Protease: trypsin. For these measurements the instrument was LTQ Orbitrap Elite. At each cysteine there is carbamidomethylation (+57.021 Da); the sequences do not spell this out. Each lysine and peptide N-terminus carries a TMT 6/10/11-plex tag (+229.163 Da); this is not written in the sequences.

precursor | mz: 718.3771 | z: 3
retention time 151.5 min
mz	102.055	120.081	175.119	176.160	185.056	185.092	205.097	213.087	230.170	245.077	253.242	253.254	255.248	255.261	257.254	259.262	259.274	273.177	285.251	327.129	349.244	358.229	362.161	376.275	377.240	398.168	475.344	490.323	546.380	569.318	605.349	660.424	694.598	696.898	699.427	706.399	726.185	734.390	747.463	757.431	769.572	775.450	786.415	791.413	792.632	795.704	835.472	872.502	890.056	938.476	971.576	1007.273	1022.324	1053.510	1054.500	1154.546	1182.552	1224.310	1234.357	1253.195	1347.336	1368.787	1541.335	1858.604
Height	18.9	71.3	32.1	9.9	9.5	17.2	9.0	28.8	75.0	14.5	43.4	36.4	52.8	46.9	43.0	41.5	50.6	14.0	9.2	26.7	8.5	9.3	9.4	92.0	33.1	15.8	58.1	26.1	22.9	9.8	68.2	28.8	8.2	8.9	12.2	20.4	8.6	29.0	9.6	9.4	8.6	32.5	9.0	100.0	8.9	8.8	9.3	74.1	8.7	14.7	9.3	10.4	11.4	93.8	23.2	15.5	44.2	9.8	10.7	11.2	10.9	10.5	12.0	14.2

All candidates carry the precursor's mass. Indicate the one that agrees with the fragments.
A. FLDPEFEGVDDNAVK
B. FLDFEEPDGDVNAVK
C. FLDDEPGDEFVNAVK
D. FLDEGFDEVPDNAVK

Select D (FLDEGFDEVPDNAVK).

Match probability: 0.99
Assigned peaks: 376.28 = y1, 475.34 = y2, 546.38 = y3, 660.42 = y4, 775.45 = y5, 872.50 = y6, 971.58 = y7, 377.24 = b1, 490.32 = b2, 605.35 = b3, 734.39 = b4, 791.41 = b5, 938.48 = b6, 1053.51 = b7, 1182.55 = b8, 349.24 = a1, 706.40 = a4, 185.09 = internal PD-CO, 205.10 = internal GF, 213.09 = internal PD, 245.08 = internal DE, 327.13 = internal PDN, 398.17 = internal PDNA, 102.06 = E immonium, 120.08 = F immonium, 230.17 = whole tag